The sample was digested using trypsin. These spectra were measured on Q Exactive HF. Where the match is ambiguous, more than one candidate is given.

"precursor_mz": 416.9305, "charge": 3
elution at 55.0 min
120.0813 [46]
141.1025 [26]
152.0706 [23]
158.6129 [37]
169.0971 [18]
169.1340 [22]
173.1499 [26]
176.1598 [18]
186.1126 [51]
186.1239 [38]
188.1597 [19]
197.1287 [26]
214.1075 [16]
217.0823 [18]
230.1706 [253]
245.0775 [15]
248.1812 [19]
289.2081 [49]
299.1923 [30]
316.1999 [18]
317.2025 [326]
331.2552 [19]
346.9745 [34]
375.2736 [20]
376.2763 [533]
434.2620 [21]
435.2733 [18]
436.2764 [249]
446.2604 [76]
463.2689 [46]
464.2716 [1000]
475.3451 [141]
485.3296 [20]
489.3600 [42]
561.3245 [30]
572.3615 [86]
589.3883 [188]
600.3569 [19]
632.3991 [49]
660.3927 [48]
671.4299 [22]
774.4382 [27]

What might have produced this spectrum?
1. (+229.16)-SFPVNVK(+229.16) (0.99)

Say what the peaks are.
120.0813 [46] imm. F
141.1025 [26] ?
152.0706 [23] ?
158.6129 [37] ?
169.0971 [18] ?
169.1340 [22] int(PV-CO)
173.1499 [26] ?
176.1598 [18] ?
186.1126 [51] ?
186.1239 [38] ?
188.1597 [19] ?
197.1287 [26] int(PV)
214.1075 [16] ?
217.0823 [18] ?
230.1706 [253] whole tag
245.0775 [15] ?
248.1812 [19] ?
289.2081 [49] a1
299.1923 [30] ?
316.1999 [18] ?
317.2025 [326] b1
331.2552 [19] ?
346.9745 [34] ?
375.2736 [20] ?
376.2763 [533] y1
434.2620 [21] ?
435.2733 [18] ?
436.2764 [249] a2
446.2604 [76] b2-H2O
463.2689 [46] ?
464.2716 [1000] b2
475.3451 [141] y2
485.3296 [20] ?
489.3600 [42] ?
561.3245 [30] b3
572.3615 [86] y3-NH3
589.3883 [188] y3
600.3569 [19] ?
632.3991 [49] a4
660.3927 [48] b4
671.4299 [22] y4-NH3
774.4382 [27] b5

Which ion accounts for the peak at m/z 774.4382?
At m/z 774.4382: b5, corresponding to the first 5 residues (SFPVN), charge 1+.

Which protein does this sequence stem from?
Titin (Ttn, A2ASS6), residues 25497 to 25503.

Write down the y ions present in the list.
y1, y2 and y3.

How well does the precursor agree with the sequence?
Theoretical m/z 416.9287; mass error +4.3 ppm.